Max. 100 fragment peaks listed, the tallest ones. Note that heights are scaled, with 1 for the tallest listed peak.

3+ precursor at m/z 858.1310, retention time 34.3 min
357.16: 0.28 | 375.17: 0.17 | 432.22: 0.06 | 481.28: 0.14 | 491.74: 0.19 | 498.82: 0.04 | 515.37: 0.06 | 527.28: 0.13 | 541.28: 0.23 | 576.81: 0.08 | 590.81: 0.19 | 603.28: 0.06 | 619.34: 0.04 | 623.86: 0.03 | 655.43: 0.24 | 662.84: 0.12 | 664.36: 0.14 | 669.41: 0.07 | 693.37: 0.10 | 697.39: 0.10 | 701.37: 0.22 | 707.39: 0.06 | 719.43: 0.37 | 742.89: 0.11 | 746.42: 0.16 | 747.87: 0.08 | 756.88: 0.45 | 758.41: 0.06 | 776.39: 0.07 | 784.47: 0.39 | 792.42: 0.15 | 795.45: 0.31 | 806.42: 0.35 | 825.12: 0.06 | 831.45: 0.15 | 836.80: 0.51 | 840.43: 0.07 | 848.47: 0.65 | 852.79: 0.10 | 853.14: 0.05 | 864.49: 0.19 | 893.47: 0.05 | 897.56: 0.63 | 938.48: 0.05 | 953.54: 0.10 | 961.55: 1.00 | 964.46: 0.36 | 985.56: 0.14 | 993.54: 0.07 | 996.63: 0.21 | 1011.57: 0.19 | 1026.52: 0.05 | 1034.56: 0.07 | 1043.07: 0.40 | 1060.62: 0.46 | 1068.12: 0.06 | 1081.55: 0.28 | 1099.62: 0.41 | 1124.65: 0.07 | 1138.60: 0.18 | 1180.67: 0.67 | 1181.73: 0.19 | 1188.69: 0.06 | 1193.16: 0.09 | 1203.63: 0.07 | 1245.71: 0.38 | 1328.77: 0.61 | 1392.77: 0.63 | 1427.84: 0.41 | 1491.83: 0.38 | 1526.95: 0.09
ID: TSWLDNKHVVFGQVIEGM[Oxidation]KLVR
Confidence: 0.99
Chemical formula: C116H186N32O32S; Monoisotopic mass: 2571.3632 Da; Mass error: +3.1 ppm; Cleavages seen: 14 of 21; Precursor neutral mass: 2571.371 Da; Residues the ladder does not order: T1-W3, N6-K7, G17-M18, K19-R22
Assignments: 961.55 is y8 | 848.47 is y7 | 897.56 is y8-CH4SO | 1392.77 is y12 | 1328.77 is y12-CH4SO | 836.80 is precursor-CH4SO(3+) | 1060.62 is y9 | 756.88 is b13(2+) | 1427.84 is y13-CH4SO | 1099.62 is y19(2+) | 1043.07 is y18(2+) | 784.47 is y7-CH4SO | 1245.71 is y11 | 1491.83 is y13 | 719.43 is y6 | 964.46 is b8-H2O | 806.42 is b14(2+) | 1081.55 is b9 | 357.16 is b3-H2O | 655.43 is y6-CH4SO | 541.28 is b9(2+) | 996.63 is y9-CH4SO | 491.74 is b8(2+) | 590.81 is b10(2+) | 864.49 is y15(2+) | 375.17 is b3 | 746.42 is y13(2+) | 831.45 is y7-NH3 | 664.36 is b11(2+) | 481.28 is y8(2+) | 985.56 is y17(2+) | 747.87 is b13-H2O(2+) | 1034.56 is y18-NH3(2+) | 1188.69 is y10 | 515.37 is y4 | 603.28 is b5

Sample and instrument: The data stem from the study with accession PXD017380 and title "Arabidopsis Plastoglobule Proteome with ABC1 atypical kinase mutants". The sample under study is from Arabidopsis thaliana. Recorded for this sample: strain: Col-0; time: 2.5 weeks growth; medium: soil, 16 hour photoperiod. The protease here was trypsin. MS/MS acquired on Q Exactive.